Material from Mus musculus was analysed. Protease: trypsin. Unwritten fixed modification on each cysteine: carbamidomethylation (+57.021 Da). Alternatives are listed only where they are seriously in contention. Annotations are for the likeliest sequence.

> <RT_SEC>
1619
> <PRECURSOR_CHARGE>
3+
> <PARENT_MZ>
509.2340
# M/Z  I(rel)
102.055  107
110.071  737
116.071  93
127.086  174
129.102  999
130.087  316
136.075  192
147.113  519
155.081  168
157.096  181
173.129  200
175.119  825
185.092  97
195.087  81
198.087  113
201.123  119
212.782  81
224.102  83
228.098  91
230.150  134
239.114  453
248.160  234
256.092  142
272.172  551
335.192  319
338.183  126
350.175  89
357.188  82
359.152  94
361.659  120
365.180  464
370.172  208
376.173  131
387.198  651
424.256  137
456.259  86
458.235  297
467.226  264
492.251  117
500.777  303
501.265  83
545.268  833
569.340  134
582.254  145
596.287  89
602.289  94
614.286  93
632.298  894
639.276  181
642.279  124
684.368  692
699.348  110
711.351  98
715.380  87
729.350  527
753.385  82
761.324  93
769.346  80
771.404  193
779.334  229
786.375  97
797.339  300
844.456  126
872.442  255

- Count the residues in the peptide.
  15 residues.

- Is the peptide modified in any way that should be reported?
  Yes. Mods: deamidation on N5.

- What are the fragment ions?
  imm E = 102.06, imm H = 110.07, internal GP-CO = 127.09, internal GP = 155.08, internal PS-CO = 157.10, internal TV-CO = 173.13, y_1 = 175.12, internal PS = 185.09, internal TV = 201.12, b_2 = 239.11, b_3 = 338.18, b_7-H2O++ = 361.66, y_7++ = 365.18, y_3-NH3 = 370.17, y_3 = 387.20, y_4 = 458.24, b_4 = 467.23, y_5 = 545.27, b_5 = 582.25, y_6-H2O = 614.29, y_6 = 632.30, b_6 = 639.28, y_7-H2O = 711.35, y_7 = 729.35, y_8-NH3 = 769.35, b_8-H2O = 779.33, y_8 = 786.38, b_8 = 797.34

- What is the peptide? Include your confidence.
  {"HTVEN[Deamidated]GTGPSSAPDR": "high"}

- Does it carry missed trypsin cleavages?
  None present.

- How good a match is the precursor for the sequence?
  Calculation gives m/z 509.2341, hence an error of -0.2 ppm.

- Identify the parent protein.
  Sodium/potassium/calcium exchanger 3 (Slc24a3, Q99PD7), residues 378 to 392.